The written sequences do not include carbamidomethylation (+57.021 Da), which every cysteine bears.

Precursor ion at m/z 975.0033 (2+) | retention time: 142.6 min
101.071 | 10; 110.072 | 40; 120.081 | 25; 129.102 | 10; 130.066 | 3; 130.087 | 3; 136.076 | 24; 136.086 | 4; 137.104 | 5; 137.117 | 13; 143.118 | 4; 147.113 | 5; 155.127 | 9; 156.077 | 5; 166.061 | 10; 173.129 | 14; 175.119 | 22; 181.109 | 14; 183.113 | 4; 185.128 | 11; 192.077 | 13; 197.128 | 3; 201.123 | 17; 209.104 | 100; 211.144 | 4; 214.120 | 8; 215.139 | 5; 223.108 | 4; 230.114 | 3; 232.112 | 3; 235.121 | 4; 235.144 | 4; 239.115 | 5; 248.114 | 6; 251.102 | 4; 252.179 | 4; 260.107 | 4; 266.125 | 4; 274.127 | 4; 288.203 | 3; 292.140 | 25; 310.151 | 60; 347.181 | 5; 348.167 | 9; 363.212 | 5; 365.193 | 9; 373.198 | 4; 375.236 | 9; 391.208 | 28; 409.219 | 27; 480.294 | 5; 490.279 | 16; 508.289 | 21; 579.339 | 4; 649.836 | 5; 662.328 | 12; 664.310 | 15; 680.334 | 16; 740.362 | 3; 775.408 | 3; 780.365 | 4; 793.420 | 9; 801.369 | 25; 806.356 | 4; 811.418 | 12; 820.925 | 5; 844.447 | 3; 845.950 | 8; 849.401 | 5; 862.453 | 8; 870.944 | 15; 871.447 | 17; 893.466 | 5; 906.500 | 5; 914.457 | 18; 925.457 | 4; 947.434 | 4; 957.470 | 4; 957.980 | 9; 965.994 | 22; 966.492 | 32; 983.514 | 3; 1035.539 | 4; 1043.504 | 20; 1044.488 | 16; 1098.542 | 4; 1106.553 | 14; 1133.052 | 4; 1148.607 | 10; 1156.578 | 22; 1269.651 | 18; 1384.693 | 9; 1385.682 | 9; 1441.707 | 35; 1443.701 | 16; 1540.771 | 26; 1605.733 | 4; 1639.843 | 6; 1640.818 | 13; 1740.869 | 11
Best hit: AHTVVGDLLELHCESLR
Confidence in the match: firm
Alternative assignments: none
Modified residues: only the fixed ones
Calculated mass: 1947.9836 Da
Precursor error: +4.3 ppm
Explained intensity: 65%
Backbone bonds with an ion: 14 of 16
Protein match: Fc receptor-like protein 3 (FCRL3, Q96P31)
Residues: 392-408
Neutral mass: 1947.992 Da
Order not fixed by the main ion series: A1-H2, C13-E14
Annotation:
- b2+, 209.104
- b3+, 310.151
- imm H, 110.072
- y12+, 1441.707
- p-NH3++, 966.492
- b4-H2O+, 391.208
- b4+, 409.219
- y13+, 1540.771
- b3-H2O+, 292.140
- y6+, 801.369
- p-H2O++, 965.994
- y1+, 175.119
- y9+, 1156.578
- b5+, 508.289
- y8+, 1043.504
- y7+, 914.457
- y10+, 1269.651
- y15++ isotope, 871.447
- int. TV, 201.123
- b5-H2O+, 490.279
- b7+, 680.334
- y5+, 664.310
- y15++, 870.944
- int. TV-CO, 173.129
- a2+, 181.109
- y14-H2O++, 811.418
- b7-H2O+, 662.328
- y15+, 1740.869
- b8+, 793.420
- y3+, 375.236
- y11+, 1384.693
- y15-NH3++, 862.453
- y14+, 1639.843
- int. HT, 239.115
- a5+, 480.294
- b9+, 906.500
- b10+, 1035.539
- int. TV-H2O, 183.113
- y2+, 288.203
- b8-H2O+, 775.408

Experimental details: The sample was sourced from Homo sapiens. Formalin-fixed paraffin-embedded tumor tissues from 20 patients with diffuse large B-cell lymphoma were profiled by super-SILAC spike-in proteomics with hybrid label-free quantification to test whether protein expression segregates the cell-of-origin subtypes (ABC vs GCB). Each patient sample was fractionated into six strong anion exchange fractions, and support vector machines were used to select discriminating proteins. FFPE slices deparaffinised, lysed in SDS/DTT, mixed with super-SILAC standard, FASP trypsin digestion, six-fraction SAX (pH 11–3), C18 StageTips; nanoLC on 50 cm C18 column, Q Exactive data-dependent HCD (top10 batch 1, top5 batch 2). Sample details: material: formalin-fixed paraffin-embedded tumor tissue; clinical group: diffuse large B-cell lymphoma; mixed: patient tumor and super-SILAC cell line standard; extract: tryptic peptides, strong anion exchange fractionation. Digested with trypsin. Peptide fragmentation: HCD.